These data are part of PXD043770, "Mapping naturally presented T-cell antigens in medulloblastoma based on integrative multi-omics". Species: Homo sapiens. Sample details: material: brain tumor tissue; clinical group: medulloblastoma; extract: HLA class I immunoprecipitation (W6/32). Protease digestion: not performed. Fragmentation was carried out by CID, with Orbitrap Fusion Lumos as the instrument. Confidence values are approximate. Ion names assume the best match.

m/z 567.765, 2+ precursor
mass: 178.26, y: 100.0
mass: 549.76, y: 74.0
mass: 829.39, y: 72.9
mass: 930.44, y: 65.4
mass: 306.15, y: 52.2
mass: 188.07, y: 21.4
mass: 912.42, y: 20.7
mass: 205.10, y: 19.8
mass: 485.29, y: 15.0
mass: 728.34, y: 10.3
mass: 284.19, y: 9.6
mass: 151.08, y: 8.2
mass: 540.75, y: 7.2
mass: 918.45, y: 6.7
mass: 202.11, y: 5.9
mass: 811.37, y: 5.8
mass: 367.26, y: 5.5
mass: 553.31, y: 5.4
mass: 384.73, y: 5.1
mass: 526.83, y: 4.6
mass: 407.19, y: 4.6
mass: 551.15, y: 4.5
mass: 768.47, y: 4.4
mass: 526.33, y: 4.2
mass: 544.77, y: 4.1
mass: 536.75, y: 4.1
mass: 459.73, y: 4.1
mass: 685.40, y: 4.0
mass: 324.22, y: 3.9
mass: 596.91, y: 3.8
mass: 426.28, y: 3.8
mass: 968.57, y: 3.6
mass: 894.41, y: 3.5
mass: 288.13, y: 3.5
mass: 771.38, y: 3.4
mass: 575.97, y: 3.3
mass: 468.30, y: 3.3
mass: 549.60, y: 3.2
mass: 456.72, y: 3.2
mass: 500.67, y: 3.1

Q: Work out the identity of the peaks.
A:
ion	m/z
y1	205.10
y2	306.15
y3	407.19
y6	771.38
y7	918.45
y7(2+)	459.73
b6	728.34
b7	829.39
b8	930.44
y2-H2O	288.13
b7-H2O	811.37
b8-H2O	912.42
b8-H2O(2+)	456.72

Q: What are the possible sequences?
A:
1. DTFNHLTTW | 0.99

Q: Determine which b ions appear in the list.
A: b6, b7 and b8.

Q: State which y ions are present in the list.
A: y1, y2, y3, y6 and y7.

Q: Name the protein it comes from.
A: Ras-related protein Rab-2A (RAB2A, P61019), residues 92 to 100.